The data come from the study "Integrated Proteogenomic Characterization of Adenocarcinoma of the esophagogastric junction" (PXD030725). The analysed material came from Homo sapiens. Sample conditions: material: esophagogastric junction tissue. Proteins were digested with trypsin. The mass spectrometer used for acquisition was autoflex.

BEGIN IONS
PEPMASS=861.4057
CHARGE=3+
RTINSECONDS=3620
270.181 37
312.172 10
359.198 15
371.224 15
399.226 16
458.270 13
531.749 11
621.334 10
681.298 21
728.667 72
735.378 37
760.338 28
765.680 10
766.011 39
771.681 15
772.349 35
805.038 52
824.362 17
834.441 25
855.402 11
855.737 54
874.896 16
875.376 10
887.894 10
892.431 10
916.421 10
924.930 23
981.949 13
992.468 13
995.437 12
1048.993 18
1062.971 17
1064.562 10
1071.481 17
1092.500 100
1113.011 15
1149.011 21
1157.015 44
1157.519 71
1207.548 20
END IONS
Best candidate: GLVEPVDVVDNADGTQTVNYVPSR, carrying a calcium ion in place of two protons (+37.947 Da) at an undetermined site [40%]
Peak identities:
359.198	y3
458.270	y4
621.334	y5
735.378	y6
834.441	y7
1092.500	y20 2+
1157.015	y21 2+
771.681	y21 3+
270.181	b3
399.226	b4
855.402	parent-H2O 3+
855.737	parent-NH3 3+
1157.519	y21 2+ iso1